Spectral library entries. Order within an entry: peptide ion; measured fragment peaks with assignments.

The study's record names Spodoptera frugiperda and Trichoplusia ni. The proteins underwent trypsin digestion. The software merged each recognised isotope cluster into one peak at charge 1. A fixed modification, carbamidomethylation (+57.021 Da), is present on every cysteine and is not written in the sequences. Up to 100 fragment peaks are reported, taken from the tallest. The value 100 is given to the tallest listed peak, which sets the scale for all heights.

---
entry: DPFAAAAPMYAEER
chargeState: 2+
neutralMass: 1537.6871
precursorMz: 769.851
msms:
  895.400: 100  # y7
  1108.514: 76  # y10
  1037.472: 69  # y9
  966.435: 51  # y8
  1179.553: 49  # y11
  120.081: 27  # Imm-F
  360.155: 26  # b3
  431.192: 21  # b4
  1326.623: 19  # y12
  573.268: 16  # b6
  213.088: 15  # b2
  1005.498: 14
  246.129: 12
  502.229: 12  # b5
  245.129: 11  # int. PF
  316.167: 10  # int. PFA
  175.120: 10  # y1
  185.092: 9  # a2
  304.163: 8  # y2
  274.122: 8
  1265.637: 8
  217.134: 7  # int. PF-CO
  342.146: 7  # b3-H2O
  644.302: 7  # b7
  918.455: 7
  1197.566: 6
  1118.579: 4
  1084.490: 4
  1266.623: 4
  185.165: 4
  421.191: 4
  403.200: 3  # a4
  390.202: 3
  457.209: 3
  878.380: 3  # y7-NH3
  528.246: 3
  387.203: 3  # int. PFAA
  458.244: 3  # int. PFAAA
  456.235: 2
  930.432: 2
  667.310: 2  # y5
  484.212: 2  # b5-H2O
  520.757: 2
  766.497: 2
  1039.436: 2
  219.112: 2  # int. FA
  239.823: 2
  290.152: 2  # int. FAA
  442.455: 2
  329.147: 2
  325.118: 2
  136.075: 2  # Imm-Y
  121.280: 1
  121.616: 1
Probability correct: 99%

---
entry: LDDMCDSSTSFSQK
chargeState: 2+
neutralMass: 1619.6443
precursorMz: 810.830
msms:
  1146.478: 100  # y10
  344.145: 99  # b3
  986.450: 64  # y9
  871.420: 61  # y8
  362.204: 36  # y3
  784.387: 30  # y7
  201.124: 16  # a2
  229.119: 15  # b2
  509.271: 15  # y4
  697.347: 14  # y6
  1207.811: 12
  1507.577: 11  # y13
  399.185: 11
  257.159: 10
  596.305: 9  # y5
  422.640: 9
  617.356: 8
  256.352: 7
  178.251: 7
  185.055: 7
  133.044: 6  # Imm-C(cam)
  126.017: 6
Probability correct: 99%